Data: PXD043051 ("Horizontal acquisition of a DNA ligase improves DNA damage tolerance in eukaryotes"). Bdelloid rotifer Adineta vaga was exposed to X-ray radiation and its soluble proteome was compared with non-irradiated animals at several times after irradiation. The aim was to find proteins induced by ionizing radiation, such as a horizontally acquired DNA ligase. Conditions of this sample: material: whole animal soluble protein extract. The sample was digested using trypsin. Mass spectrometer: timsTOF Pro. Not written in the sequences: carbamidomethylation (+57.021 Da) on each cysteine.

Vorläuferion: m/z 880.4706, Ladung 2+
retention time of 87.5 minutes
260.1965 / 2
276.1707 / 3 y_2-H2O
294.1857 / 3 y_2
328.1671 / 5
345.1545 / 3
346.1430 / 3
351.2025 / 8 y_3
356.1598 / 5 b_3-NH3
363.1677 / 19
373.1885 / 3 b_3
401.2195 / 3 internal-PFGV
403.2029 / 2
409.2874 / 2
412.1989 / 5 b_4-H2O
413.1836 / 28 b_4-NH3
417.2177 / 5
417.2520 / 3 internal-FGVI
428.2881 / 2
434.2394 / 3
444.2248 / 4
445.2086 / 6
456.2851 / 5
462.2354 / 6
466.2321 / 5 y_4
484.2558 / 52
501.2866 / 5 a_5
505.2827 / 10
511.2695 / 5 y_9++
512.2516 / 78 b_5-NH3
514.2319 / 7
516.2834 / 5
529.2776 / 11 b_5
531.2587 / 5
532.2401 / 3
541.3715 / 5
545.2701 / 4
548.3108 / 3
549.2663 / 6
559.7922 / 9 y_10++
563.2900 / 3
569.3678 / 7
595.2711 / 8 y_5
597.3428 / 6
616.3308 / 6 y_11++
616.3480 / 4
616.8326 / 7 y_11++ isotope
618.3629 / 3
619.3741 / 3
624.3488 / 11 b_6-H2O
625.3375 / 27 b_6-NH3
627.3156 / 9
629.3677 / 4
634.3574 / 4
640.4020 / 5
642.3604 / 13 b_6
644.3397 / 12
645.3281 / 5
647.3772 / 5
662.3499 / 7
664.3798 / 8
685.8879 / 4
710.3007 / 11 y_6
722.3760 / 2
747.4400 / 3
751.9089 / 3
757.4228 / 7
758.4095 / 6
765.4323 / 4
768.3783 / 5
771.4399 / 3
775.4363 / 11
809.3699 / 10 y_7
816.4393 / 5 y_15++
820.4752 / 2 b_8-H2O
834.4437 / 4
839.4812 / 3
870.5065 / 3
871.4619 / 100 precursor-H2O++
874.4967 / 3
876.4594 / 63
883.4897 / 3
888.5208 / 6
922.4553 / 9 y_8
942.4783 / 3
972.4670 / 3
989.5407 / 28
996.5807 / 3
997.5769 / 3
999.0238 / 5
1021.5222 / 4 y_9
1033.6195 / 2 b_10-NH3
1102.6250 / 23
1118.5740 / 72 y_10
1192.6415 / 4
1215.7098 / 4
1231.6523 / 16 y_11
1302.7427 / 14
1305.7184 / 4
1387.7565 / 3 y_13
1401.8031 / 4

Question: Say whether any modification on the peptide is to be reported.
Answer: None to report.

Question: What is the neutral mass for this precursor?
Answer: The calculation (m/z − 1.00728) × 2 returns 1758.927 Da.

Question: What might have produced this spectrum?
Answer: QPFGVIPVLVDEDGFK
ID confidence: near certain, 99%
Probable co-eluting peptide: KLDVLANELFINMLK/2 at m/z 881.00, with y_2 (260.20); b_4 (456.29); y_4 (505.28); b_5 (569.37); y_5 (618.36); b_6 (640.40); y_6 (765.43); b_8 (883.49); b_9 (996.58); y_10 (1192.64); y_11 (1305.72)